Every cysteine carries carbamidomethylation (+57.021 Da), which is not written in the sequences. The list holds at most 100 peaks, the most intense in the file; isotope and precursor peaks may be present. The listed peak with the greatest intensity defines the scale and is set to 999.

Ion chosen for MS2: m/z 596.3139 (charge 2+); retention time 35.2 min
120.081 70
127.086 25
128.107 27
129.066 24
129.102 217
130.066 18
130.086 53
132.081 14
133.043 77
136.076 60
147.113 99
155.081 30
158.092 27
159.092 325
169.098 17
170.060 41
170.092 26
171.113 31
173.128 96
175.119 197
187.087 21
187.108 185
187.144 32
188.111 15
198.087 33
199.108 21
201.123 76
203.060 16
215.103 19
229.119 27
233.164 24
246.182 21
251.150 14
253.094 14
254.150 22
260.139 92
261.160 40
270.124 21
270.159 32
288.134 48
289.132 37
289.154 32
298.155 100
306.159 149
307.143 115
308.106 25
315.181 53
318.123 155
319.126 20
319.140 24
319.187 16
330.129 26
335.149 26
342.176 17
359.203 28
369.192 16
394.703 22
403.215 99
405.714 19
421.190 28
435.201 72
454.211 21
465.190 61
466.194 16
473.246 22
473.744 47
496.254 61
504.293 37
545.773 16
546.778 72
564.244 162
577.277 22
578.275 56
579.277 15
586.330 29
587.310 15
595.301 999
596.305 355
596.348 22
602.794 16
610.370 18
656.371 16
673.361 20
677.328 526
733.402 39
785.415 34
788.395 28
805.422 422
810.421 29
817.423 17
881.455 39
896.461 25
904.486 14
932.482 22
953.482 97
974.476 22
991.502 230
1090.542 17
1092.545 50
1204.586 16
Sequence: VTWKLEEMR
Chance of being right: 99%
PTMs: none | Molecular formula: C53H86N14O15S | Precursor error: +1.2 ppm | Explained intensity: 42% | Source protein: Titin (TTN, Q8WZ42) | Precursor neutral mass: 1190.613 Da | Order taken from the database: none
Fragment ions:
mz,ion
158.09,y1-NH3+
159.09,imm. W
173.13,a2+
175.12,y1+
201.12,b2+
260.14,internal TW-CO
270.12,internal TW-H2O
288.13,internal TW
289.13,y2-NH3+
306.16,y2+
315.18,internal WK
369.19,b3-H2O+
394.70,y6-NH3++
403.22,y6++
435.20,y3+
496.25,y7++
546.78,y8++
564.24,y4+
587.31,parent-H2O++
610.37,b5-H2O+
677.33,y5+
788.40,y6-NH3+
805.42,y6+
974.48,y7-NH3+
991.50,y7+
1092.55,y8+

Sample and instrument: The sample is from Homo sapiens. Sample conditions: clinical group: histologically normal; time: fetal; material: heart; extract: basic reversed-phase peptide fractionation; method: basic reversed-phase fractionation, LTQ Orbitrap Elite; fraction: 06. The digestion used trypsin. Precursors were fragmented using HCD.